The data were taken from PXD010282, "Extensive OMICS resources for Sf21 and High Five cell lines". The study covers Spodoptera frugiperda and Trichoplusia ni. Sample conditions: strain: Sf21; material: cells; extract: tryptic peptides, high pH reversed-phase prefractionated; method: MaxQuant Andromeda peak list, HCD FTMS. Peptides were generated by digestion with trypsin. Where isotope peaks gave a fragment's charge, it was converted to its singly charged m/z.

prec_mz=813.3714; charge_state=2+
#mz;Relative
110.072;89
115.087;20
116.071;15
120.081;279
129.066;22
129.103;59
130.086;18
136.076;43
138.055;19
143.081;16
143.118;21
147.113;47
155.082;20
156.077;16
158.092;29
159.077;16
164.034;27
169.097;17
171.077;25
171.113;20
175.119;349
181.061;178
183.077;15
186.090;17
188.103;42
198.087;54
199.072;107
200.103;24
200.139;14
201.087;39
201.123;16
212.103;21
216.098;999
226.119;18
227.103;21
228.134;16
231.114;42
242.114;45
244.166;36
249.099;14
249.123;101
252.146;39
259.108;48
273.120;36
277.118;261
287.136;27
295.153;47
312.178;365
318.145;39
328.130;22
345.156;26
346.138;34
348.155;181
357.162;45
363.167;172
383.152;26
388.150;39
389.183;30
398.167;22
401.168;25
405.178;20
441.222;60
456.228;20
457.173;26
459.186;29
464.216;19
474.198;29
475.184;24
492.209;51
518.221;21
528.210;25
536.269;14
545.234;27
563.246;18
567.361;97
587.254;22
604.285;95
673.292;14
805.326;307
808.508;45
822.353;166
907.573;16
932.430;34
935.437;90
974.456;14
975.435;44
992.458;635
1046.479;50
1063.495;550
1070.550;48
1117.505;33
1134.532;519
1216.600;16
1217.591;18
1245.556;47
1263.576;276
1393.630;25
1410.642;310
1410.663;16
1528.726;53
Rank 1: SQFEAAGIW[Dioxidation]YEHR [highly likely, 90%]
Calculated monoisotopic mass: 1624.7270 Da
Share of listed intensity explained: 82%
Bonds covered: 11 of 12
Residues the ladder does not order: S1-Q2
Matched peaks: {"immonium H": 110.07, "internal AA-CO": 115.09, "immonium F": 120.08, "internal AG": 129.07, "immonium Y": 136.08, "internal AA": 143.08, "internal GI-CO": 143.12, "y1-NH3": 158.09, "internal GI": 171.11, "y1": 175.12, "internal EA-H2O": 183.08, "a2": 188.10, "b2-H2O": 198.09, "b2-NH3": 199.07, "internal AAG": 200.10, "internal EA": 201.09, "b2": 216.10, "internal FE-CO": 249.12, "internal FE-H2O": 259.11, "internal FE": 277.12, "y2-NH3": 295.15, "y2": 312.18, "b3-H2O": 345.16, "b3-NH3": 346.14, "internal FEA": 348.16, "b3": 363.17, "internal GIW[Dioxidation]": 389.18, "internal QFE": 405.18, "y3": 441.22, "a4": 464.22, "b4-H2O": 474.20, "b4-NH3": 475.18, "b4": 492.21, "b5-H2O": 545.23, "b5": 563.25, "y4-NH3": 587.25, "y4": 604.29, "b7-H2O": 673.29, "y5-NH3": 805.33, "y5": 822.35, "y6": 935.44, "y7-H2O": 974.46, "y7-NH3": 975.44, "y7": 992.46, "y8-NH3": 1046.48, "y8": 1063.50, "y9-NH3": 1117.51, "y9": 1134.53, "y10-H2O": 1245.56, "y10": 1263.58, "y11-NH3": 1393.63, "y11": 1410.64}